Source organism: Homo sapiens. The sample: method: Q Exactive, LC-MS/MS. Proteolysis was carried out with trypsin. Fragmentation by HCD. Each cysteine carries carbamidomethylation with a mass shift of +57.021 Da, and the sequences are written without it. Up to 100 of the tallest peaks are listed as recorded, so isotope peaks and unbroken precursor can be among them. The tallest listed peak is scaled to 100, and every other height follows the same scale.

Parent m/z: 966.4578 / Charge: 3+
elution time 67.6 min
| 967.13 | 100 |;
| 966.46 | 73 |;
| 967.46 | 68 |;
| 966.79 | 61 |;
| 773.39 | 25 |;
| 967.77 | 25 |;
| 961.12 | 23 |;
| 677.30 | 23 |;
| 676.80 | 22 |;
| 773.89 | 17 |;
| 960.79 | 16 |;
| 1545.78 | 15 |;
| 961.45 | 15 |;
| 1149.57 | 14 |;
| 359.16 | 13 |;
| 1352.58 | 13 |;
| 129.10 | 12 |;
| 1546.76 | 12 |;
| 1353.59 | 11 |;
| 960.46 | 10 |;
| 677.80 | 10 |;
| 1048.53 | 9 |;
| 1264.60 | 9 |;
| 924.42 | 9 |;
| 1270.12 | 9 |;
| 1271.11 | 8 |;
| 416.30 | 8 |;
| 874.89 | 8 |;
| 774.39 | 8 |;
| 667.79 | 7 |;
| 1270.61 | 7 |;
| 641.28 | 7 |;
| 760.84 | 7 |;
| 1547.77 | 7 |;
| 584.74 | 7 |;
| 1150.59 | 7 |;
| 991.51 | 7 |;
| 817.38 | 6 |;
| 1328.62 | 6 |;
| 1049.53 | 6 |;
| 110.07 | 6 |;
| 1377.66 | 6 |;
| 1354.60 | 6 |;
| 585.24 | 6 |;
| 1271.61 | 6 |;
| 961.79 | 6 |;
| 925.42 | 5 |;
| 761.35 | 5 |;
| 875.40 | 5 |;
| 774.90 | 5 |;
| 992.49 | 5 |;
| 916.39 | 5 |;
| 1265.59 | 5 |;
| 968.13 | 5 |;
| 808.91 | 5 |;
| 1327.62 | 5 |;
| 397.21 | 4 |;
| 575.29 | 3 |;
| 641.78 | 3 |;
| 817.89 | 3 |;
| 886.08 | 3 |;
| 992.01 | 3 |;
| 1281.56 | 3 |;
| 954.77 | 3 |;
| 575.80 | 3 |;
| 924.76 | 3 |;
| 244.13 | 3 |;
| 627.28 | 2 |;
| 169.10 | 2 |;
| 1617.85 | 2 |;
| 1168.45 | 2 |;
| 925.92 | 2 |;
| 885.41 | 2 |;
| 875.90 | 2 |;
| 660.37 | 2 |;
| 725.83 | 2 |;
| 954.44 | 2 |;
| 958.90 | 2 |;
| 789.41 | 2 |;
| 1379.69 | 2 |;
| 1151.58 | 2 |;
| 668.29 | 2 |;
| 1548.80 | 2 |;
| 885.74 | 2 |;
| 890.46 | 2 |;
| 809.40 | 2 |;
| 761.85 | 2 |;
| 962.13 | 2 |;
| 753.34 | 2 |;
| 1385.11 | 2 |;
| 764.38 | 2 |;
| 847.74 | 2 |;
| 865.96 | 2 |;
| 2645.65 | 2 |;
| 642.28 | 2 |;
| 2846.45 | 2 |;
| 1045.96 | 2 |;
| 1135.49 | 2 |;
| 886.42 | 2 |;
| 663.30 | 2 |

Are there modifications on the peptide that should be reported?
Yes, modified as follows: deamidation on N3.

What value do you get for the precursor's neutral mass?
Evaluating 3 × (m/z − 1.00728) gives 2896.352 Da.

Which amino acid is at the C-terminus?
Lysine, symbol K.

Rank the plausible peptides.
KDN[+0.9840]GEFSHHDLAPALDTGTTEEDRLK
Reliability: 99%

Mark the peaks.
967.13 parent^3+ iso2
966.46 parent^3+
967.46 parent^3+ iso3
966.79 parent^3+ iso1
773.39 y14^2+
961.12 parent-H2O^3+ iso2
677.30 b12^2+ iso1
676.80 b12^2+
773.89 y14^2+ iso1
960.79 parent-H2O^3+ iso1
1545.78 y14
961.45 parent-H2O^3+ iso3
1149.57 y10
359.16 b3
1352.58 b12
129.10 y1-H2O
1353.59 b12 iso1
960.46 parent-H2O^3+
677.80 b12^2+ iso2
1048.53 y9
1264.60 y11
1270.12 y23^2+
416.30 y3
874.89 b16^2+
774.39 y14^2+ iso2
667.79 b12-H2O^2+
641.28 b11^2+
760.84 b14^2+
584.74 b10^2+
991.51 y8
817.38 b15^2+
1049.53 y9 iso1
110.07 imm H
1377.66 y12
585.24 b10^2+ iso1
761.35 b14^2+ iso1
774.90 y14^2+ iso3
916.39 b8
1265.59 y11 iso1
808.91 y15^2+
1327.62 y24^2+
575.29 y10^2+
641.78 b11^2+ iso1
817.89 b15^2+ iso1
886.08 y24^3+ iso2
1281.56 b11
244.13 b2
169.10 AP internal
1168.45 b10
885.41 y24^3+
660.37 y5
789.41 y6
668.29 b12-H2O^2+ iso1
885.74 y24^3+ iso1
890.46 y7
761.85 b14^2+ iso2
1385.11 y25^2+
764.38 y14-H2O^2+
642.28 b11^2+ iso2
1045.96 b20-H2O^2+
886.42 y24^3+ iso3